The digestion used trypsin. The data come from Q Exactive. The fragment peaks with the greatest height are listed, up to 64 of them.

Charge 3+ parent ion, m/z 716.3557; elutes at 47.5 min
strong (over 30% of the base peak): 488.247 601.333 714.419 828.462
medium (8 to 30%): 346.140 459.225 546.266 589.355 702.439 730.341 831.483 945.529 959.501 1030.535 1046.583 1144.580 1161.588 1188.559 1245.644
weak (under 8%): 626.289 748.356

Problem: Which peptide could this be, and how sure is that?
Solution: [Gln->pyro-Glu]-QAYLSQDLTNAMNILPESR
P(correct): 99%

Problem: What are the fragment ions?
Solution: 346.140 -> b3, 459.225 -> b4, 488.247 -> y4, 546.266 -> b5, 601.333 -> y5, 714.419 -> y6, 828.462 -> y7, 959.501 -> y8, 1030.535 -> y9, 1144.580 -> y10, 1188.559 -> b11, 1245.644 -> y11

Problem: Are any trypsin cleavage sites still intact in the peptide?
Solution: Zero missed sites.

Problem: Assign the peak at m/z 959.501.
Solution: Ion: y8. m/z: 959.501. Corresponds to the last 8 residues (MNILPESR), charge 1+.

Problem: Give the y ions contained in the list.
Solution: y4, y5, y6, y7, y8, y9, y10 and y11.